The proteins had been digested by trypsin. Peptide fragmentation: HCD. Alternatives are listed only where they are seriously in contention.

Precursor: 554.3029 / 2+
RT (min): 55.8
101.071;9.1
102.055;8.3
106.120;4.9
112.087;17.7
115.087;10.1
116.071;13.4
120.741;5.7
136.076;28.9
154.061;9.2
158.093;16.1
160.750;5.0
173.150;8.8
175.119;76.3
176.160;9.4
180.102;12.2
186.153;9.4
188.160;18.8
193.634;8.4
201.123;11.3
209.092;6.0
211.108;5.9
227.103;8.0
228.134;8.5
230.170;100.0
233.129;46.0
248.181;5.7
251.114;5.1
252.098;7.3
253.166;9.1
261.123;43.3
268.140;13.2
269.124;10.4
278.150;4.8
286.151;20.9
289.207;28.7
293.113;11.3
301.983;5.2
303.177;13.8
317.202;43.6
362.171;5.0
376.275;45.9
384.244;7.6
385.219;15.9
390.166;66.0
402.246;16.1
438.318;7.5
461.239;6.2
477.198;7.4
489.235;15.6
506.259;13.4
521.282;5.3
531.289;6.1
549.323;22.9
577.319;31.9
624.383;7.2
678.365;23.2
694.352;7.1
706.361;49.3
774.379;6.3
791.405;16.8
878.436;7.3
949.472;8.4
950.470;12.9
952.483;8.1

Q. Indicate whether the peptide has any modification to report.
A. Yes, the peptide carries a TMT 6/10/11-plex tag on the N-terminus.

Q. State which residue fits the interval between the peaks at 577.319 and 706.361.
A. The spacing of 129.042 matches glutamate (E), whose residue mass is 129.043.

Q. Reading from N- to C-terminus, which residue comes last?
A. Arginine, R.

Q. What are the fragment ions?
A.
mz,ion
101.071,imm Q
102.055,imm E
112.087,imm R-NH3
136.076,imm Y
158.093,y1-NH3
175.119,y1
230.170,whole tag
286.151,y2-NH3
289.207,a1
303.177,y2
317.202,b1
385.219,y3-NH3
390.166,int PYE
402.246,y3
489.235,int PYEV
531.289,y4
549.323,a3
577.319,b3
678.365,a4
694.352,y5
706.361,b4
774.379,y6-NH3
791.405,y6

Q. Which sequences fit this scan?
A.
  [TMT6plex]-SPYEVQR (99%)

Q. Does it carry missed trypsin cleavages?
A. The peptide contains none.

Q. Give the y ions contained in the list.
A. y1, y2, y3, y4, y5 and y6.

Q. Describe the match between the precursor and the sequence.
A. That is an error of -1.0 ppm, since the calculated m/z is 554.3034.